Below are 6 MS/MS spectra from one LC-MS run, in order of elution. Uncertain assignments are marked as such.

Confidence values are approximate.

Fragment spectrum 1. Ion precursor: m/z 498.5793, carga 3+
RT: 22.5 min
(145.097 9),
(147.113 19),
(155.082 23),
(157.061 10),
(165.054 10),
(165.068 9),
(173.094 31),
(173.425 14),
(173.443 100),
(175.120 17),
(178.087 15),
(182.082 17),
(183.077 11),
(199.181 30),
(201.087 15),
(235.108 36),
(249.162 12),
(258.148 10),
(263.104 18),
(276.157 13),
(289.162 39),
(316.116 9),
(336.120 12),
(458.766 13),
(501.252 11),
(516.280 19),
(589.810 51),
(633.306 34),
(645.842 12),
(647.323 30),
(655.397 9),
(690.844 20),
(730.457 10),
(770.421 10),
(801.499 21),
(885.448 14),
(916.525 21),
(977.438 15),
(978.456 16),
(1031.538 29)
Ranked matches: {"(+42.01)-ASDFDDAVRKAEK": 0.85}
Theoretical neutral mass: 1492.7158 Da
Interpreted peaks: 147.113 y1 | 173.094 a2 | 183.077 b2-H2O | 201.087 b2 | 258.148 y2-H2O | 276.157 y2 | 316.116 b3 | 458.766 y8++ | 516.280 y9++ | 589.810 y10++ | 647.323 y11++ | 690.844 y12++ | 730.457 y6 | 801.499 y7 | 916.525 y8

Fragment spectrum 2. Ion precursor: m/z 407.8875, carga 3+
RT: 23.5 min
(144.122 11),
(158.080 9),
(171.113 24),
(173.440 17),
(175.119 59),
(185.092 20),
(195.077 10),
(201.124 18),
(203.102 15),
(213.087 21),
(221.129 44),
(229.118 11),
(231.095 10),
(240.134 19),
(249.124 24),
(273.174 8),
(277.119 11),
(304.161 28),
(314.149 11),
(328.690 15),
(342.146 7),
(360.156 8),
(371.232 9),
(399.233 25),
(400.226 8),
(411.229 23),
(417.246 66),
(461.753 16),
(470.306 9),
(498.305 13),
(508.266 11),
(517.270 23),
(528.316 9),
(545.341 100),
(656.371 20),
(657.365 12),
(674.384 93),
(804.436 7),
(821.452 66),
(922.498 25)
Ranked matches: {"AVQ(+0.98)TFEKLER": 0.98}
Theoretical neutral mass: 1220.6401 Da
Interpreted peaks: 171.113 b2 | 175.119 y1 | 201.124 internal VQ(+0.98)-CO | 221.129 internal TF-CO | 229.118 internal VQ(+0.98) | 249.124 internal TF | 273.174 y4++ | 277.119 internal FE | 304.161 y2 | 328.690 y5-H2O++ | 399.233 y3-H2O | 411.229 y6++ | 417.246 y3 | 461.753 y7++ | 517.270 y8-H2O++ | 528.316 y4-NH3 | 545.341 y4 | 656.371 y5-H2O | 674.384 y5 | 821.452 y6 | 922.498 y7

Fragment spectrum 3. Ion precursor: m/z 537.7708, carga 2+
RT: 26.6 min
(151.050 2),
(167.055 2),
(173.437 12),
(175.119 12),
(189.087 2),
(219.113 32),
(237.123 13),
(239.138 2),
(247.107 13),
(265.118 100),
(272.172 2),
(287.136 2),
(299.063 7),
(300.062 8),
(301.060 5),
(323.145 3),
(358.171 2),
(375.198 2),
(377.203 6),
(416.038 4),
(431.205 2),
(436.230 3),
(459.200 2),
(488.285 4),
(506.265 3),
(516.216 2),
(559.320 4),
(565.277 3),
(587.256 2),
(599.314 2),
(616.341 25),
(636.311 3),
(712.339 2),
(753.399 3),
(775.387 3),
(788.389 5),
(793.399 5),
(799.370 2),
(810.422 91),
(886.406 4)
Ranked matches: {"EIGHGALAER and a sodium ion in place of a proton (+21.982 Da), position not fixed by the fragments": 0.90}
Interpreted peaks: 175.119 y1 | 237.123 a2 | 247.107 b2-H2O | 265.118 b2 | 287.136 y2-NH3 | 323.145 internal GHGA | 358.171 y3-NH3 | 375.198 y3 | 377.203 y7++ | 431.205 a4 | 459.200 b4 | 488.285 y4 | 516.216 b5 | 559.320 y5 | 587.256 b6 | 599.314 y6-NH3 | 616.341 y6 | 753.399 y7 | 793.399 y8-NH3 | 810.422 y8

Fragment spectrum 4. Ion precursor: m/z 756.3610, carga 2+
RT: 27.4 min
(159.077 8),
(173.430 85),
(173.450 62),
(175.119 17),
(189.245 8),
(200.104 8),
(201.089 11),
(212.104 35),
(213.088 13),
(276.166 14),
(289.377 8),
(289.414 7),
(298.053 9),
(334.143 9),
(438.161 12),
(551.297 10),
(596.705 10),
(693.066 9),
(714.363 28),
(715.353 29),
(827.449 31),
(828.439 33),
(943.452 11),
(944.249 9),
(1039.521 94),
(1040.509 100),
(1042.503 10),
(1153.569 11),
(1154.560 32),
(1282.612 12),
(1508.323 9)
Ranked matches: {"GTAQN(+0.98)PDIYFQTR": 0.70, "GTAQ(+0.98)NPDIYFQTR": 0.20}
Localization is not certain.
Interpreted peaks (best match): 159.077 b2 | 175.119 y1 | 212.104 b3-H2O | 276.166 y2 | 551.297 y4 | 714.363 y5 | 827.449 y6 | 1039.521 y8 | 1154.560 y9 | 1282.612 y10

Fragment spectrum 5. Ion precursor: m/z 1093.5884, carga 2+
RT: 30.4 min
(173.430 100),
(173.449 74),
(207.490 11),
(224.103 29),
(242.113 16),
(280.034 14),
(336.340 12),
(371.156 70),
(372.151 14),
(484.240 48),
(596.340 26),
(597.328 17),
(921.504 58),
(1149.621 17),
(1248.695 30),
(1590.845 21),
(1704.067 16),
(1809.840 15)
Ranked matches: {"(+42.01)-AQELINNIVVEPEVGKTYK": 0.40}
Interpreted peaks: 224.103 b2-H2O | 242.113 b2 | 371.156 b3 | 484.240 b4 | 596.340 y5 | 597.328 b5 | 921.504 y8 | 1149.621 y10 | 1248.695 y11 | 1590.845 b14

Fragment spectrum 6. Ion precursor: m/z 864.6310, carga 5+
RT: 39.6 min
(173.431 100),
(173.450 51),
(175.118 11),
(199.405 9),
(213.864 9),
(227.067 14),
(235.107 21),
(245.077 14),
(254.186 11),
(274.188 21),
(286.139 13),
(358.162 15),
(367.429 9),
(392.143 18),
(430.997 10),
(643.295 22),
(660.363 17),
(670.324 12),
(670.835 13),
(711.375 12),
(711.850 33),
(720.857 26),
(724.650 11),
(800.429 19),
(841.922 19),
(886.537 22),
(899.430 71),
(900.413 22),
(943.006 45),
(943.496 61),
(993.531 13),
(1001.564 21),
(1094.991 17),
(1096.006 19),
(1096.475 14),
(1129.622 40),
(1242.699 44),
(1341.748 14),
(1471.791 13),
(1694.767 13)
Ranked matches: {"(+26.02)-VKEETLAHFEETLEDFEDFVGDIEEVLQDIIKEEVR": 0.35}
Interpreted peaks: 175.118 y1 | 227.067 internal ED-H2O | 245.077 internal ED | 254.186 b2 | 274.188 y2 | 286.139 internal GDI | 358.162 internal LED | 392.143 internal EDF | 660.363 y5 | 670.324 b11++ | 711.850 b12-H2O++ | 720.857 b12++ | 800.429 y13++ | 841.922 b14++ | 886.537 y7 | 899.430 b15++ | 943.006 y16++ | 1001.564 y8 | 1094.991 b18++ | 1129.622 y9 | 1242.699 y10 | 1341.748 y11

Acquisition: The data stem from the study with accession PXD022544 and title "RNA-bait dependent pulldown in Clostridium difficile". This one is from Clostridioides difficile 630. Cleaved with trypsin. Mass spectrometer: Orbitrap Fusion. Fragmentation method: HCD.